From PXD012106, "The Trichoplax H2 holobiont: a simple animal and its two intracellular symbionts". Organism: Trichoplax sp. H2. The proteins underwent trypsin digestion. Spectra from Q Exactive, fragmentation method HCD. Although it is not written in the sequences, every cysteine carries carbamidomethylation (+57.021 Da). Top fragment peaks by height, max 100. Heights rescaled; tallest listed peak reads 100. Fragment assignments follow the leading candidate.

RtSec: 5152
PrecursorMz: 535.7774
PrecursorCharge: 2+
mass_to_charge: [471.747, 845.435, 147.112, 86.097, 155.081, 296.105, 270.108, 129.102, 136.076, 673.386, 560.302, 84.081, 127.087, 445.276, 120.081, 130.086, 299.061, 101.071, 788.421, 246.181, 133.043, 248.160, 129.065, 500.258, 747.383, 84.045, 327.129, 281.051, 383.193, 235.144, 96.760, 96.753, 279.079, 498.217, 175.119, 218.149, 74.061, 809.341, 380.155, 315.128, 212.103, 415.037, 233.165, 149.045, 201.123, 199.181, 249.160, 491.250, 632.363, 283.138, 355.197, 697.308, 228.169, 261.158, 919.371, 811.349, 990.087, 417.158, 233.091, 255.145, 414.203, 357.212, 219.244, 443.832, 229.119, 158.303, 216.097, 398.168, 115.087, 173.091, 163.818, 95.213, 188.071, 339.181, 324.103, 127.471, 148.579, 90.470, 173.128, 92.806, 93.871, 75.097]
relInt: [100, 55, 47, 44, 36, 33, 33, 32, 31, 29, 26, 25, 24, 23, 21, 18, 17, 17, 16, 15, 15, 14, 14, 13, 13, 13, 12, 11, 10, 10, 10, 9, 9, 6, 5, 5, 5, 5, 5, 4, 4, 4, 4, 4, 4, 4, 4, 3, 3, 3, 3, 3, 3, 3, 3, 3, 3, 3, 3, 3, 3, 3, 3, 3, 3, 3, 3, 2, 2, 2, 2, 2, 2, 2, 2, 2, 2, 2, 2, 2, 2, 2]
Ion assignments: 471.75 is y9++ | 845.44 is y8+ | 147.11 is y1+ | 86.10 is L/I immonium | 155.08 is int GP | 270.11 is int PGD | 129.10 is y1-H2O+ | 673.39 is y6+ | 560.30 is y5+ | 84.08 is K-NH3 immonium | 127.09 is int GP-CO | 445.28 is y4+ | 130.09 is y1-NH3+ | 101.07 is a2+ | 788.42 is y7+ | 246.18 is y2+ | 129.07 is b2+ | 500.26 is y10++ | 84.05 is Q-NH3 immonium | 327.13 is int GPGD | 383.19 is int PGDL | 498.22 is int PGDLD | 380.16 is b5-H2O+ | 315.13 is int DAQ | 212.10 is int GPG | 201.12 is int DL-CO | 491.25 is y10-H2O++ | 283.14 is b4+ | 697.31 is b8+ | 228.17 is y2-H2O+ | 255.15 is a4+ | 357.21 is y3-NH3+ | 229.12 is int DL | 398.17 is b5+
Matches:
* AGPGDLDAQVK (very strong)
Modified residues: none | Formula: C45H75N13O17 | Monoisotopic mass: 1069.5404 Da | Mass error: -0.1 ppm | Bond coverage: 10 of 10 | From protein: Calponin-homology (CH) domain-containing protein (TRIADDRAFT_62084, B3SCS9) | Location: 2972-2982 | Observed mass: 1069.540 Da | Stretches of unproven order: none